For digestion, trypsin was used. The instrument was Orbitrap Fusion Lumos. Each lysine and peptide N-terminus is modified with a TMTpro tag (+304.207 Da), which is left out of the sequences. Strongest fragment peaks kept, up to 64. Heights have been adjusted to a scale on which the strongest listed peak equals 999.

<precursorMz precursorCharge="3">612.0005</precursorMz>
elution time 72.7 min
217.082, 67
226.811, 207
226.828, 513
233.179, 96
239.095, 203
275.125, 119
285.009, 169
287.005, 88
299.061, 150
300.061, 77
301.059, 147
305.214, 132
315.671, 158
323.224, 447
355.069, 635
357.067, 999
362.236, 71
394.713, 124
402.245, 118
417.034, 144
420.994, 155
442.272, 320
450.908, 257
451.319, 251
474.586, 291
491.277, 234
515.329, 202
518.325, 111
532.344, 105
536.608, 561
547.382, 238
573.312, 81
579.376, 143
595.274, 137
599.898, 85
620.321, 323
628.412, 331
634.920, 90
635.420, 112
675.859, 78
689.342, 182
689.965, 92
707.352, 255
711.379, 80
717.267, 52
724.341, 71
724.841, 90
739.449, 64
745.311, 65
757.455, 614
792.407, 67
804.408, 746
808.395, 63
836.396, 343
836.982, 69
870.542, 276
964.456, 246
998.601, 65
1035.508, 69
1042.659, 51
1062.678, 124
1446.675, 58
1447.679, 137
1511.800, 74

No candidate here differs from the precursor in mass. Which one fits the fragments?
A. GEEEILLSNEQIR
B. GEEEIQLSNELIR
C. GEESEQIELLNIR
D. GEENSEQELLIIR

It's C: GEESEQIELLNIR.

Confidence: 0.99
Fragment assignments: 757.455 y6+, 836.396 b5+, 628.412 y5+, 620.321 b3+, 870.542 y7+, 707.352 b4+, 964.456 b6+, 491.277 b2+, 515.329 y4+, 689.342 b4-H2O+, 305.214 tag ion, 402.245 y3+, 362.236 b1+, 998.601 y8+, 739.449 y6-H2O+, 808.395 a5+